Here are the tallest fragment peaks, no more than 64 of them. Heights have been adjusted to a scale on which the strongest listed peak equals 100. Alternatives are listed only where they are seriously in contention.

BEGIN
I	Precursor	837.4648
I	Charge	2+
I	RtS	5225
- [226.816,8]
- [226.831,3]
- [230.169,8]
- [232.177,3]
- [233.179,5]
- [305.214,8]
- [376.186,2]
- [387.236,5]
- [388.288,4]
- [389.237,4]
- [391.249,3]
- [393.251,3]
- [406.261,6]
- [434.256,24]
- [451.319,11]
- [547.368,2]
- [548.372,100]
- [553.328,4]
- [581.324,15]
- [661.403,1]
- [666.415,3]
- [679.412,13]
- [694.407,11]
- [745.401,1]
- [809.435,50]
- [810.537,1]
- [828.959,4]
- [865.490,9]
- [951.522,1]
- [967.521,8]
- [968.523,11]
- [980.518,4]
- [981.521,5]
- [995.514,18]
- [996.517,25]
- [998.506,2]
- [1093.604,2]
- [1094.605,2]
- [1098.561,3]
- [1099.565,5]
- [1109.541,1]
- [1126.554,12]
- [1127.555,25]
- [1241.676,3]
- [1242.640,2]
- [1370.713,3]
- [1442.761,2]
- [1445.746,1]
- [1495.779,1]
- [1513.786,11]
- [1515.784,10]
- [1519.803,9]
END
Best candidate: [TMTpro]-EFLDWMPK[TMTpro] (99%)
PTMs: a TMTpro tag on the N-terminus and a TMTpro tag on K8; Formula: C67[13C]14H122N12[15N]4O19S; Explained intensity: 64%; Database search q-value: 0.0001; Neutral mass: 1672.915 Da; Stretches of unproven order: none
Identified fragments: intact tag = 305.214; internal FLD = 376.186; a1 = 406.261; b1 = 434.256; y1 = 451.319; y2 = 548.372; a2 = 553.328; b2 = 581.324; y3-H2O = 661.403; a3 = 666.415; y3 = 679.412; b3 = 694.407; b4 = 809.435; y4 = 865.490; a5 = 967.521; y5 = 980.518; b5 = 995.514; y6 = 1093.604; y6 M+1 = 1094.605; a6 = 1098.561; b6 = 1126.554

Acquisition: Protein cleavage by trypsin. The instrument was Orbitrap Fusion Lumos.